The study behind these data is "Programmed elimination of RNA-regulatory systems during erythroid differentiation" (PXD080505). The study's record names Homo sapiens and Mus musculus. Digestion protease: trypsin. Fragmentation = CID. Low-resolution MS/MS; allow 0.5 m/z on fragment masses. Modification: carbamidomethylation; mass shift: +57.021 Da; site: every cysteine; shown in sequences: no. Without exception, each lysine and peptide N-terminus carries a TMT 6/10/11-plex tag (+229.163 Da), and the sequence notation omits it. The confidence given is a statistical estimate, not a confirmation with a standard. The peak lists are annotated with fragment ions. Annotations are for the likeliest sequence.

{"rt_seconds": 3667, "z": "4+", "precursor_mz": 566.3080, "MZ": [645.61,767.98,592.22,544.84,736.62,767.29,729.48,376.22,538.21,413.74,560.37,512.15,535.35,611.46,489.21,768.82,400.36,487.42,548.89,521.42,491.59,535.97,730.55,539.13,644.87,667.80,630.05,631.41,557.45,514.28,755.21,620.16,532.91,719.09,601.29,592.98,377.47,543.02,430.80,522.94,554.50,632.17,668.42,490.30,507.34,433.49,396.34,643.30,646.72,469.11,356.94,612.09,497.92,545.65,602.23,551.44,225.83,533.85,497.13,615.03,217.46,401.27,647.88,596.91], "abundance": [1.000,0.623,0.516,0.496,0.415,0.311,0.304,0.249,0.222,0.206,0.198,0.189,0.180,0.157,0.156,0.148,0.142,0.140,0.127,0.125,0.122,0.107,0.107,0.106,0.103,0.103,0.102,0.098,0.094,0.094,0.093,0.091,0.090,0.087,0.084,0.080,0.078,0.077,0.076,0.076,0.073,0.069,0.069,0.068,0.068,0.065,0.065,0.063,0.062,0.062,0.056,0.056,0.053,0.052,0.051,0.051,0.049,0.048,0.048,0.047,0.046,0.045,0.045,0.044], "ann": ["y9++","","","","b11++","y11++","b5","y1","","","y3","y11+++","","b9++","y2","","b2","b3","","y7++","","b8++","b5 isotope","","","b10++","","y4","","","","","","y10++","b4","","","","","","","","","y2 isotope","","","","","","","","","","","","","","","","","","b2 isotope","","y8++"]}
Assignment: GISNQPFPELHCAALK plus a sodium ion in place of a proton (+21.982 Da), site not determined
Reliability: 0.90
Source protein: 26S proteasome non-ATPase regulatory subunit 5 (Psmd5, Q8BJY1) | Protein positions: 401-416 | Organism: Mus musculus | Observed mass: 2261.203 Da